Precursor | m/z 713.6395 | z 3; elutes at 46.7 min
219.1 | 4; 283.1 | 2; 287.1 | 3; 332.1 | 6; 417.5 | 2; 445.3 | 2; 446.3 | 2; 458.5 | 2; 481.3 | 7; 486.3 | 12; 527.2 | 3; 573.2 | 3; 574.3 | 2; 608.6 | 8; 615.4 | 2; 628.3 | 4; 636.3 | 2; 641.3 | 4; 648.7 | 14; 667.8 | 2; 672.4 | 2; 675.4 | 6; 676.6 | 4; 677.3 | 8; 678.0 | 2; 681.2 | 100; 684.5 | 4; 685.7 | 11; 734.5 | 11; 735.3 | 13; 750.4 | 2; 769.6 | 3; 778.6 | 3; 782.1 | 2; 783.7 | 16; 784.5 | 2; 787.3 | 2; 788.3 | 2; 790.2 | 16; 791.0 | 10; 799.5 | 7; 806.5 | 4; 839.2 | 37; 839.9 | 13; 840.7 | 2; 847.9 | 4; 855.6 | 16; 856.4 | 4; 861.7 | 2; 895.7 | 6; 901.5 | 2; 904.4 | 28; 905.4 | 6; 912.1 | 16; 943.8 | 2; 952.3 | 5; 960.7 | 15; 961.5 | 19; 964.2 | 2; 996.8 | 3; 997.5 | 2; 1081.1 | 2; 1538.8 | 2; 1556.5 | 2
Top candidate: FALLQVDS[Phospho]GSGSDS[Phospho]EPGKGK (confidence 40%) or FALLQVDS[Phospho]GS[Phospho]GSDSEPGKGK (confidence 20%) or FALLQVDSGS[Phospho]GSDS[Phospho]EPGKGK (confidence 15%) or FALLQVDS[Phospho]GSGS[Phospho]DSEPGKGK (confidence 10%)
Positional isomers that this scan does not fully resolve.
From protein: G kinase-anchoring protein 1 (Gkap1, Q9JMB0)
Protein's organism: Mus musculus
Precursor neutral mass: 2137.897 Da
Ions assigned, taking the likeliest candidate:
219.1 | 4 = b2; 283.1 | 2 = n/a; 287.1 | 3 = n/a; 332.1 | 6 = n/a; 417.5 | 2 = n/a; 445.3 | 2 = b4; 446.3 | 2 = n/a; 458.5 | 2 = n/a; 481.3 | 7 = n/a; 486.3 | 12 = y5; 527.2 | 3 = n/a; 573.2 | 3 = b5; 574.3 | 2 = n/a; 608.6 | 8 = n/a; 615.4 | 2 = y6; 628.3 | 4 = n/a; 636.3 | 2 = n/a; 641.3 | 4 = n/a; 648.7 | 14 = n/a; 667.8 | 2 = y13-H2O^2+; 672.4 | 2 = b6; 675.4 | 6 = n/a; 676.6 | 4 = n/a; 677.3 | 8 = n/a; 678.0 | 2 = n/a; 681.2 | 100 = precursor-H3PO4^3+; 684.5 | 4 = y7-H3PO4; 685.7 | 11 = y14-H3PO4^2+; 734.5 | 11 = y14^2+; 735.3 | 13 = n/a; 750.4 | 2 = n/a; 769.6 | 3 = n/a; 778.6 | 3 = b15-H3PO4^2+; 782.1 | 2 = n/a; 783.7 | 16 = y15^2+; 784.5 | 2 = n/a; 787.3 | 2 = n/a; 788.3 | 2 = n/a; 790.2 | 16 = n/a; 791.0 | 10 = n/a; 799.5 | 7 = n/a; 806.5 | 4 = n/a; 839.2 | 37 = y16-H2O^2+ or y16-NH3^2+; 839.9 | 13 = n/a; 840.7 | 2 = n/a; 847.9 | 4 = y16^2+; 855.6 | 16 = b17-H3PO4^2+ or y17-H3PO4^2+; 856.4 | 4 = n/a; 861.7 | 2 = n/a; 895.7 | 6 = n/a; 901.5 | 2 = n/a; 904.4 | 28 = y17^2+ or b17^2+; 905.4 | 6 = n/a; 912.1 | 16 = y18-H3PO4^2+; 943.8 | 2 = n/a; 952.3 | 5 = n/a; 960.7 | 15 = y18^2+; 961.5 | 19 = n/a; 964.2 | 2 = n/a; 996.8 | 3 = n/a; 997.5 | 2 = n/a; 1081.1 | 2 = n/a; 1538.8 | 2 = n/a; 1556.5 | 2 = n/a

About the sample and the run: Sample: Mus musculus. Sample conditions: run type: fraction series; material: testis; extract: phosphopeptides, SCX-IMAC enrichment; fraction: 5. Enzyme used for proteolysis: trypsin. Fragmentation by CID; spectra measured on LTQ Orbitrap. Expect fragment mass errors of up to 0.5 m/z.